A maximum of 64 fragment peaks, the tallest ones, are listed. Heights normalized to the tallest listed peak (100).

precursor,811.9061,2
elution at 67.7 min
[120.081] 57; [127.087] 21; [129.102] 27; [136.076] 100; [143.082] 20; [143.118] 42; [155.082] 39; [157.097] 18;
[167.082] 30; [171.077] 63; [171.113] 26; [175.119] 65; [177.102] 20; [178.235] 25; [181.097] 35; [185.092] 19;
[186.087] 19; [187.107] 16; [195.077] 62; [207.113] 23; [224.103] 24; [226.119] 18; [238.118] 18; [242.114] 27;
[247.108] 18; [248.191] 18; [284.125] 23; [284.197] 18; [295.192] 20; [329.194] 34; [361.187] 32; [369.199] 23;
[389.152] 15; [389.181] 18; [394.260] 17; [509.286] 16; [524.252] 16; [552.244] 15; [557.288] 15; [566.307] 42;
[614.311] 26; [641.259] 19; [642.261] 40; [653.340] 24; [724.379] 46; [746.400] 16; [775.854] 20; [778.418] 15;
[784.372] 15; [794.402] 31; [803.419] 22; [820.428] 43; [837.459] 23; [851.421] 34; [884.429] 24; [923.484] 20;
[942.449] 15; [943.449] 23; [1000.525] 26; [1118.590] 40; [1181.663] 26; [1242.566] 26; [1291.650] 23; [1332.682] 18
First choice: YAPSGFYIASGDVSGK[+4.0251], 99%
Modified residues: a SILAC label on K16
Formula: C74H103[2H]4N17O24
Mass error: +3.1 ppm
Intensity explained: 31%
Source protein: WD repeat-containing protein 1 (WDR1, O75083)
Protein positions: 66-81
Organism: Homo sapiens
Neutral mass: 1621.798 Da
Annotated peaks:
120.081  imm(F)
136.076  imm(Y)
207.113  a2
224.103  internal PSG-H2O
242.114  internal PSG
295.192  y3
389.181  internal PSGF
394.260  y4
509.286  y5
552.244  internal PSGFY
566.307  y6
653.340  y7
724.379  y8
820.428  y9-NH3
837.459  y9
1000.525  y10
1291.650  y13

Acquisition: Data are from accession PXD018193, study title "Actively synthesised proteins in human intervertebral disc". This one is from Homo sapiens. Conditions of this sample: material: nucleus pulposus; clinical group: adolescent idiopathic scoliosis (young, non-degenerated); treatment: ex vivo explant culture with heavy arginine and lysine in hypoxia (1% oxygen); time: 7 days; medium: arginine- and lysine-free alpha-MEM with 10% dialysed FBS, Arg6 and Lys4. The proteins had been digested by trypsin. Recorded with HCD fragmentation (instrument: Orbitrap Fusion Lumos).